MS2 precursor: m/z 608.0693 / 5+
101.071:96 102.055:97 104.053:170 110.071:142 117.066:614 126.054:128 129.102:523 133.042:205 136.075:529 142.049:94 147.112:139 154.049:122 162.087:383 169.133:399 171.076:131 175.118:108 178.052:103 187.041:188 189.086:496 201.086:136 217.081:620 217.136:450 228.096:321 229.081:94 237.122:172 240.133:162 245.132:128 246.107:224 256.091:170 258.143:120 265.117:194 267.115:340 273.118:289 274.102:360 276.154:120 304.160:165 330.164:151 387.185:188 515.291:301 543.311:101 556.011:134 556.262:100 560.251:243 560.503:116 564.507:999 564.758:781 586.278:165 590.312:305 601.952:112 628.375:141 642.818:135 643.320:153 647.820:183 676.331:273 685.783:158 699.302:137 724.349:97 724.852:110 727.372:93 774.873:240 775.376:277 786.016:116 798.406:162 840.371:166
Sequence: [+57.0215]-SEIMYTDEKQDQC[+57.0215]GPLEKQHEEER [0.25]; alternatively SE[+57.0215]IMYTDEKQDQC[+57.0215]GPLEKQHEEER [0.05]
Localization is not certain.
Fragment annotation for the first candidate:
101.071 96 imm Q
102.055 97 imm E
104.053 170 imm M
110.071 142 imm H
117.066 614 a1
126.054 128 ?
129.102 523 ?
133.042 205 imm C(cam)
136.075 529 imm Y
142.049 94 ?
147.112 139 ?
154.049 122 ?
162.087 383 ?
169.133 399 ?
171.076 131 ?
175.118 108 y1
178.052 103 ?
187.041 188 ?
189.086 496 ?
201.086 136 ?
217.081 620 ?
217.136 450 ?
228.096 321 ?
229.081 94 ?
237.122 172 ?
240.133 162 ?
245.132 128 ?
246.107 224 a2
256.091 170 b2-18
258.143 120 ?
265.117 194 ?
267.115 340 ?
273.118 289 ?
274.102 360 b2
276.154 120 ?
304.160 165 y2
330.164 151 ?
387.185 188 b3
515.291 301 ?
543.311 101 ?
556.011 134 ?
556.262 100 ?
560.251 243 ?
560.503 116 ?
564.507 999 ?
564.758 781 ?
586.278 165 ?
590.312 305 ?
601.952 112 ?
628.375 141 ?
642.818 135 ?
643.320 153 ?
647.820 183 y10^2+
676.331 273 y11^2+
685.783 158 ?
699.302 137 y5
724.349 97 ?
724.852 110 ?
727.372 93 ?
774.873 240 ?
775.376 277 ?
786.016 116 y19^3+
798.406 162 ?
840.371 166 y20^3+

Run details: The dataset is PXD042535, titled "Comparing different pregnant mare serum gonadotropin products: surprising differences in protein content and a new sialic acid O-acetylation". Taxon: Equus caballus. Conditions of this sample: material: pregnant mare serum gonadotropin product; product: company B. Protease for the digest: trypsin. Spectra from Q Exactive.